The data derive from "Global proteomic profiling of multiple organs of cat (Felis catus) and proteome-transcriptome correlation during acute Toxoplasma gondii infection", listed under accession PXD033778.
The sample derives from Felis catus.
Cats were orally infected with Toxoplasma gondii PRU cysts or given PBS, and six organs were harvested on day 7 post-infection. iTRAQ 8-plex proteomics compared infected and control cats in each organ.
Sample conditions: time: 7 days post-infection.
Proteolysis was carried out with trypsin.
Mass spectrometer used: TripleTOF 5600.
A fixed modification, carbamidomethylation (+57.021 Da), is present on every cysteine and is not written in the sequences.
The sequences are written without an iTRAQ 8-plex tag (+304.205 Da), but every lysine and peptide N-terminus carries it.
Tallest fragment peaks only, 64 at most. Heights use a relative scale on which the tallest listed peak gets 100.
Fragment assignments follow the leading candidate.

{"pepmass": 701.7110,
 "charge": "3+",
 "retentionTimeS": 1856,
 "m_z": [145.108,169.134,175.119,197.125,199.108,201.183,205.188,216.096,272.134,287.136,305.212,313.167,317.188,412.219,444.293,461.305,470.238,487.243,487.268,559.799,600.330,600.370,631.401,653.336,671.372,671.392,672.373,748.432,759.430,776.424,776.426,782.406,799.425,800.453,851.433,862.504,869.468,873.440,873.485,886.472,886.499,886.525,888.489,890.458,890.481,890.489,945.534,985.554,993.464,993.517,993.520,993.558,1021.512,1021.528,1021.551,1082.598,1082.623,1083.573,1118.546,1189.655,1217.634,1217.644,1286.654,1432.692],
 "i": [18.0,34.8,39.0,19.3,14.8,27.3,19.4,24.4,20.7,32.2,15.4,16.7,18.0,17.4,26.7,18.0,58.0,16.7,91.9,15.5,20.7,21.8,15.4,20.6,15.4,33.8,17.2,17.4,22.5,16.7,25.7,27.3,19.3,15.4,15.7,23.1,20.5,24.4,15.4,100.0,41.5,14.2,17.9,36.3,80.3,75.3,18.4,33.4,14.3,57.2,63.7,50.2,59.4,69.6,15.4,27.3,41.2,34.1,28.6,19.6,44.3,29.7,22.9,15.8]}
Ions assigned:
886.472  y8
487.268  y4
890.481  b4
993.520  a5
1021.512  b5
470.238  y4-NH3
175.119  y1
671.392  y6
985.554  y9
287.136  int(SQA)
1217.644  b7
782.406  y7-NH3
1082.598  y10
776.426  b3
873.440  b4-NH3
1286.654  b8-H2O
272.134  y2-NH3
600.330  b7-H2O²⁺
1189.655  a7
461.305  b1
412.219  int(PVSQ)
748.432  a3
559.799  b6²⁺
305.212  intact tag
Top hit: RWENMPVSQALPTNR
Probability correct: 0.99
Modifications: only the fixed ones
Molecular formula: C84[13C]7H147N28[15N]O26S
Theoretical neutral mass: 2102.0998 Da
Matched intensity: 46%
Bonds covered: 9 of 14
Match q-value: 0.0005
Protein: Vacuolar protein-sorting-associated protein 36 (VPS36, A0ABI7Y0K7)
Residues: 130-144